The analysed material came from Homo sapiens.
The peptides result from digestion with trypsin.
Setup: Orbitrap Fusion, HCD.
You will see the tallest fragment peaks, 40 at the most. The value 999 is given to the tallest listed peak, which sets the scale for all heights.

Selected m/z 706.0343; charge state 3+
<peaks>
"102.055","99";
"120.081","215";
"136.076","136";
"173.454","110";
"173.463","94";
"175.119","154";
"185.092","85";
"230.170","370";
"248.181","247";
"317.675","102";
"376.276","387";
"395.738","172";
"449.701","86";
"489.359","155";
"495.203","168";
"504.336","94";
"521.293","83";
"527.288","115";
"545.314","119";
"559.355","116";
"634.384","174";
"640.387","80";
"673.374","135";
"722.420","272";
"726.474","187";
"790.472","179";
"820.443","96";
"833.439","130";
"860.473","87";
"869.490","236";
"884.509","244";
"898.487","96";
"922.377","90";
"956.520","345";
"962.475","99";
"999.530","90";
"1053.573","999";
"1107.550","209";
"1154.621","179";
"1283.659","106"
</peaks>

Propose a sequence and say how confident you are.
M[Oxidation]K[TMT6plex]EAGAETPSFYSALLR
Conf.: 99%

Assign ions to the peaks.
102.055 is imm E; 120.081 is imm F; 136.076 is imm Y; 175.119 is y1; 185.092 is int PS; 230.170 is intact tag; 317.675 is b3²⁺; 527.288 is y9²⁺; 559.355 is y5; 722.420 is y6; 833.439 is b6; 869.490 is y7; 898.487 is b7-CH4SO; 956.520 is y8; 962.475 is b7; 999.530 is b8-CH4SO; 1053.573 is y9; 1154.621 is y10; 1283.659 is y11

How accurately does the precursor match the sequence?
That is an error of -3.0 ppm, since the calculated m/z is 706.0364.

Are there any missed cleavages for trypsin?
The sequence shows 1: after K2.

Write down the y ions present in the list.
y1, y5, y6, y7, y8, y9, y10 and y11.